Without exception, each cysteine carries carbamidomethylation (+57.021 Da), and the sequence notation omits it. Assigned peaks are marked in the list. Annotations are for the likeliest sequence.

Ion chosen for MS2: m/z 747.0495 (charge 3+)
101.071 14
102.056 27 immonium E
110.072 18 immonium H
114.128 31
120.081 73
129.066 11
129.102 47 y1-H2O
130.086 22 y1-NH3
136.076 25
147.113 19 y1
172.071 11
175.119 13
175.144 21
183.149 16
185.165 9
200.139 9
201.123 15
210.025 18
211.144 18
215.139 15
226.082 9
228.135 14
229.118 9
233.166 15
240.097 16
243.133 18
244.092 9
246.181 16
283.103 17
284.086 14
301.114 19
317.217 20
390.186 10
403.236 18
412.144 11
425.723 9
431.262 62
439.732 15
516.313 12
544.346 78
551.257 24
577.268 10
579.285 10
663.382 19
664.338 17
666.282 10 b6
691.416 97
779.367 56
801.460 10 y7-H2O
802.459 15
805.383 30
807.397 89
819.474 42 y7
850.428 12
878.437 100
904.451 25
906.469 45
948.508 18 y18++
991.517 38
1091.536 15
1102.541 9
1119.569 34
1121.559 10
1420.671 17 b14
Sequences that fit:
1. DVEHNAADVIIDAGGTWKVTK - 60%
Neutral mass: 2238.127 Da

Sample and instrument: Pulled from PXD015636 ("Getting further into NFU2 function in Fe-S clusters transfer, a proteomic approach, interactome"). The sample was prepared from Arabidopsis thaliana. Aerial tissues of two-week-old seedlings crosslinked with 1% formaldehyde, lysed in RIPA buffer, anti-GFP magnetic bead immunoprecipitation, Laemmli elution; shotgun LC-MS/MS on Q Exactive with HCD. Sample details: material: aerial tissues of seedlings; time: 2 weeks old; extract: anti-GFP co-immunoprecipitation after formaldehyde crosslinking. Cleavage enzyme: trypsin. Tandem mass spectra were obtained on Q Exactive. The peak lists were processed by MaxQuant, which moves fragments of known charge to their 1+ m/z.